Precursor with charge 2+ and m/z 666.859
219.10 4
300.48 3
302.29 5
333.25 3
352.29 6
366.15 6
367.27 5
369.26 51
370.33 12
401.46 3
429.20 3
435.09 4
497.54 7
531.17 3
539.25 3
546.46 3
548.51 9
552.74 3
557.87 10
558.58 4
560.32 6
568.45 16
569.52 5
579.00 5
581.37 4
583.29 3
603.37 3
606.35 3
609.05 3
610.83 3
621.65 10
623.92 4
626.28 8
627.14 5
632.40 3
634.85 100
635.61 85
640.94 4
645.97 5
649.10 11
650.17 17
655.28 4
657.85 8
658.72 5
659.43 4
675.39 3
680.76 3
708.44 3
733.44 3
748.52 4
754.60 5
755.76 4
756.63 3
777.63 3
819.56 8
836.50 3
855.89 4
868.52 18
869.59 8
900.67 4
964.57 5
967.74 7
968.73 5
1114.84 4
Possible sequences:
  M(ox)AFVNSVAKPPR (prob. 99%)
PTMs: oxidation on M1 | Formula: C59H97N17O16S | Matched intensity: 34% | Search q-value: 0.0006 | Organism: Mus musculus | Measured neutral mass: 1331.703 Da
Ions assigned:
y(3): 369.26
y(8): 868.52
y(5): 568.45
y(3) isotope: 370.33
y(10)++: 557.87
b(8)-NH3: 819.56
precursor-H2O++: 657.85
y(8) isotope: 869.59
y(4): 497.54
y(9): 967.74
b(3): 366.15
y(3)-NH3: 352.29
y(9) isotope: 968.73
y(7): 754.60
y(5) isotope: 569.52
b(9): 964.57
b(7)-NH3: 748.52
y(10): 1114.84
b(2): 219.10
b(8): 836.50

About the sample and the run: Origin (species): Mus musculus. Recorded for this sample: strain: embryonic stem cells; material: nuclear extract; genotype: wild type; treatment: anti-Elongin A antibody pull-down; extract: co-immunoprecipitation, in-gel trypsin digest. Protease used: trypsin. Tandem mass spectra were obtained on LTQ Orbitrap Velos by means of CID fragmentation. Fragment m/z values are accurate only to about 0.5.